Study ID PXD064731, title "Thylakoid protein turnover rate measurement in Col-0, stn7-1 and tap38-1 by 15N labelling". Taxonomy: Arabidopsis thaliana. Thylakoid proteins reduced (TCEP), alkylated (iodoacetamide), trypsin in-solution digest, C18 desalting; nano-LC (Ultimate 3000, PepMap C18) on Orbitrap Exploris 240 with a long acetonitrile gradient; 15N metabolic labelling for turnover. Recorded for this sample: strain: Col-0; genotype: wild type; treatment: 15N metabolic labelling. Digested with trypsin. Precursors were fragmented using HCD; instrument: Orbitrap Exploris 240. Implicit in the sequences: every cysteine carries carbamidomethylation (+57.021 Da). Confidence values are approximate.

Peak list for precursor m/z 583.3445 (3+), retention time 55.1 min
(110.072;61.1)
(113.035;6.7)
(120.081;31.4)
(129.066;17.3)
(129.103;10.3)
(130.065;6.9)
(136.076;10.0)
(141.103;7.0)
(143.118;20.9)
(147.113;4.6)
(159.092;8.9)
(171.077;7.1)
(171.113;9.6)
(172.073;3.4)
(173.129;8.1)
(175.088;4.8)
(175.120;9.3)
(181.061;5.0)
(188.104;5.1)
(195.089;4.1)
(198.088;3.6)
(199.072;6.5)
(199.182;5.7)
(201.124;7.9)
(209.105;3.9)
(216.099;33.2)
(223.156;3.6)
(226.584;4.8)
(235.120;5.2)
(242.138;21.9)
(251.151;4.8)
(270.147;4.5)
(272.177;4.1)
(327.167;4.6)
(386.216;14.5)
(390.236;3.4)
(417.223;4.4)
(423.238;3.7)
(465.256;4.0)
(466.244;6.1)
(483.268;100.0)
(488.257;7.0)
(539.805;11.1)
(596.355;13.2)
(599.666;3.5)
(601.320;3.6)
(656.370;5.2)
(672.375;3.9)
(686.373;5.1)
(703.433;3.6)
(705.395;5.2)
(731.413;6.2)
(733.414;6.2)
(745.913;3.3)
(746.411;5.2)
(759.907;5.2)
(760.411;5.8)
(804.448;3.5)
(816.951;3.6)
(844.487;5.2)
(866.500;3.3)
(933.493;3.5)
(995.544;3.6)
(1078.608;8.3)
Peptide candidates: {"LSSLLGVPHIATGDLVR": "90%"}
Modified residues: none; Formula: C78H134N22O23; Monoisotopic mass: 1746.9992 Da; Matched intensity: 21%; Bond coverage: 5 of 16; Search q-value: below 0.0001; From protein: Probable adenylate kinase 6, chloroplastic (At2g39270, Q84JF7); Organism: Arabidopsis thaliana; Measured neutral mass: 1747.012 Da; Residues the ladder does not order: L1-S2, S3-V7, P8-H9, A11-V16
Peak assignments:
  110.07 Imm-H
  173.13 a2
  175.12 y1
  201.12 b2
  270.15 b3-H2O
  423.24 internal HIAT
  539.81 y10^2
  672.38 b14-H2O^2
  731.41 y7
  844.49 y8
  1078.61 y10
Further peaks fit a co-eluting peptide: TNFGIGHSIKDLLEAHIPPGGR, charge 4, m/z 583.07; its peaks: b2 216.10, y4 386.22, y5 483.27, y6 596.36, y7 733.41, y8 804.45, y9 933.49